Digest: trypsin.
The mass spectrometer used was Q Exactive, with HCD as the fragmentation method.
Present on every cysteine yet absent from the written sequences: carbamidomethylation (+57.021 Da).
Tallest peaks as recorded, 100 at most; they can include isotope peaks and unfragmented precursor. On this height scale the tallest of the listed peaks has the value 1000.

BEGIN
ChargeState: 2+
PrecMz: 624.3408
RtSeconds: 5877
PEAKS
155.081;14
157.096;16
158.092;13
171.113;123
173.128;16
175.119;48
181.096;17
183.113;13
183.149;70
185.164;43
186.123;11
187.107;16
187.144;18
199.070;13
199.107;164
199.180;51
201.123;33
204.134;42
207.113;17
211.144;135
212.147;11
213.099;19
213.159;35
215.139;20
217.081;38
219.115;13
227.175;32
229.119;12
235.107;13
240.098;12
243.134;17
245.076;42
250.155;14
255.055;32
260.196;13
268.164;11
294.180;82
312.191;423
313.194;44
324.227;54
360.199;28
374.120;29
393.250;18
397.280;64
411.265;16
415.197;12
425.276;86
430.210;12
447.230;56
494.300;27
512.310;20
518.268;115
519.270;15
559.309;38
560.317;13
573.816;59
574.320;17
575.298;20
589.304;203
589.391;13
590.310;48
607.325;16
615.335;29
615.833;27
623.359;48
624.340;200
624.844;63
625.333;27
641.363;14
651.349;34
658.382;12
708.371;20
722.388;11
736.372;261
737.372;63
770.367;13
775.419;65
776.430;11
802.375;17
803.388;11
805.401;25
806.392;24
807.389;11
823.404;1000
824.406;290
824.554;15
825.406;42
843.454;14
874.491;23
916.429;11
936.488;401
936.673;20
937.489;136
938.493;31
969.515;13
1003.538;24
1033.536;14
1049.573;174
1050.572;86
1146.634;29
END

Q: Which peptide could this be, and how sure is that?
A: TPLISFAASGGAR, 99%

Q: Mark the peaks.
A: 158.092 y1-NH3, 171.113 a2, 173.128 internal IS-CO, 175.119 y1, 181.096 b2-H2O, 183.113 internal IS-H2O, 183.149 internal PL-CO, 199.107 b2, 199.180 internal LI-CO, 201.123 internal IS, 207.113 internal SF-CO, 211.144 internal PL, 212.147 internal PL 13C, 227.175 internal LI, 235.107 internal SF, 294.180 b3-H2O, 312.191 b3, 313.194 b3 13C, 324.227 internal PLI, 360.199 y4, 397.280 a4, 425.276 b4, 447.230 y5, 494.300 b5-H2O, 512.310 b5, 518.268 y6, 519.270 y6 13C, 573.816 y12^2, 574.320 y12^2 13C, 589.304 y7, 590.310 y7 13C, 615.335 parent-H2O^2, 615.833 parent-H2O^2 13C, 624.340 parent^2, 624.844 parent^2 13C, 641.363 b6-H2O, 736.372 y8, 737.372 y8 13C, 805.401 y9-H2O, 823.404 y9, 824.406 y9 13C, 825.406 y9 13C2, 936.488 y10, 937.489 y10 13C, 938.493 y10 13C2, 1049.573 y11, 1050.572 y11 13C, 1146.634 y12

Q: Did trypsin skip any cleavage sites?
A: Missed sites: 0.

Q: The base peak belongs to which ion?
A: mz=823.404; ion=y9; description=the last 9 residues (SFAASGGAR), charge 1+

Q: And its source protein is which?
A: Acetyl-coenzyme A carboxylase carboxyl transferase subunit beta (accD, O66754), residues 148 to 160.